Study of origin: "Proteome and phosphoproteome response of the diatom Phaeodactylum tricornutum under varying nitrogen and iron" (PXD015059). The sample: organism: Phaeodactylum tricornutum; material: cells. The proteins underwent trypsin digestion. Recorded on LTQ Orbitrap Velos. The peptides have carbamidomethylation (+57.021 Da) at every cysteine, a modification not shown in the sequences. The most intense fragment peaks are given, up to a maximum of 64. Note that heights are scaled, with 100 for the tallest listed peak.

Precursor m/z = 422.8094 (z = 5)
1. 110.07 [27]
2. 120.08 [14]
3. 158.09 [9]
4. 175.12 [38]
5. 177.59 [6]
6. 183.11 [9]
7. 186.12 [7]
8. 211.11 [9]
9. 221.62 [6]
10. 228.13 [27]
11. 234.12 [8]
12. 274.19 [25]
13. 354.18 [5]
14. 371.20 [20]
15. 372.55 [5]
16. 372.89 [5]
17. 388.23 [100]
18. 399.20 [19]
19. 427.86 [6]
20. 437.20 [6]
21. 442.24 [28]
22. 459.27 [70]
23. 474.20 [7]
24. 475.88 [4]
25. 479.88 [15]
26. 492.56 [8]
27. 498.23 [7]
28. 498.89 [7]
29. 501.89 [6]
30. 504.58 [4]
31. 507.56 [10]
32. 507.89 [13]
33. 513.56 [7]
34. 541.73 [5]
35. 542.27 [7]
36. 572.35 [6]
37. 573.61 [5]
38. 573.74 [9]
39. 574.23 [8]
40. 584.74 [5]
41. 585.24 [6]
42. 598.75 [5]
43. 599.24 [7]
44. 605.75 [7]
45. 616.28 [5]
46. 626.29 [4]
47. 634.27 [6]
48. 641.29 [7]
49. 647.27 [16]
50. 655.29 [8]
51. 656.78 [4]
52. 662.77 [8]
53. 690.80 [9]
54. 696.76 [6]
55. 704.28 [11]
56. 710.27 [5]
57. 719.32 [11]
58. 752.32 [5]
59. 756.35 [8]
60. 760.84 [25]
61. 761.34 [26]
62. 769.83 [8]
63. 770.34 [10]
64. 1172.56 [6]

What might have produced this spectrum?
{"LNFSHGSHEYHAGTIANVR": "99%"}

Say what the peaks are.
110.07 imm H; 120.08 imm F; 158.09 y1-NH3; 175.12 y1; 211.11 b2-NH3; 221.62 y4-NH3++; 228.13 b2; 274.19 y2; 371.20 y3-NH3; 388.23 y3; 437.20 b11+++; 442.24 y4-NH3; 459.27 y4; 479.88 b13+++; 504.58 y14+++; 513.56 b14+++; 572.35 y5; 655.29 b11++; 690.80 b12++; 719.32 b13++; 760.84 b14-H2O++; 761.34 b14-NH3++; 769.83 b14++

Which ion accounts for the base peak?
Identity of m/z 388.23: y3 - the last 3 residues (NVR), charge 1+.

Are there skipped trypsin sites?
None were missed.

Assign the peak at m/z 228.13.
m/z: 228.13 | Ion: b2 | Description: the first 2 residues (LN), charge 1+